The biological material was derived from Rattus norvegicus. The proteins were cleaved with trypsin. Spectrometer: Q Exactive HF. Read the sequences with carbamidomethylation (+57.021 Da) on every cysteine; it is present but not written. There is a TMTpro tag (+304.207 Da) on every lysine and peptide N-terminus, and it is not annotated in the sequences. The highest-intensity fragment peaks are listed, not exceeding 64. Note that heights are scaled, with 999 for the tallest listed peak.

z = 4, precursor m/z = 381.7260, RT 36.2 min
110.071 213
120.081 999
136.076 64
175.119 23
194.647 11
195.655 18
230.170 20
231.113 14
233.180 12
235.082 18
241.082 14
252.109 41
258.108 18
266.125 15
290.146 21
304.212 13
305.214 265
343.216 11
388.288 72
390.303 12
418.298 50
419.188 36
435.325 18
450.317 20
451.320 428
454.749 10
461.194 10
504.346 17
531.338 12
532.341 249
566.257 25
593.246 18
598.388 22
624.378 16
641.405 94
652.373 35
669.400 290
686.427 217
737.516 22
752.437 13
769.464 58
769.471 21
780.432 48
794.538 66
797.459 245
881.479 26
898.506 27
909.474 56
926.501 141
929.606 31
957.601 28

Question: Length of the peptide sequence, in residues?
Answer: It contains 7 residues.

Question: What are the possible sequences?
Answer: LNHQEFK (confidence 99%)

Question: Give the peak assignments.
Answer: imm. F at 120.081 | y1 at 451.320 | b3 at 669.400 | cleaved tag at 305.214 | b2 at 532.341 | b4 at 797.459 | imm. H at 110.071 | b5 at 926.501 | a3 at 641.405 | a4 at 769.464 | b5-NH3 at 909.474 | b1 at 418.298 | b4-NH3 at 780.432 | internal-NH at 252.109 | b3-NH3 at 652.373 | a5 at 898.506 | y2 at 598.388 | internal-QE at 258.108 | a2 at 504.346 | internal-HQ at 266.125 | a1 at 390.303 | b5-H2O++ at 454.749

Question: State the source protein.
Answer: Spectrin alpha chain, non-erythrocytic 1 (Sptan1, P16086), residues 2343 to 2349; the same sequence is also encoded elsewhere (other genes: 2).

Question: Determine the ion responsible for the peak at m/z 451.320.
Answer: At m/z 451.320 the ion is y1, which denotes the last residue (K), charge 1+.

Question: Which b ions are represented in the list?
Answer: b1, b2, b3, b4 and b5.

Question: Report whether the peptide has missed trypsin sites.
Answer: None.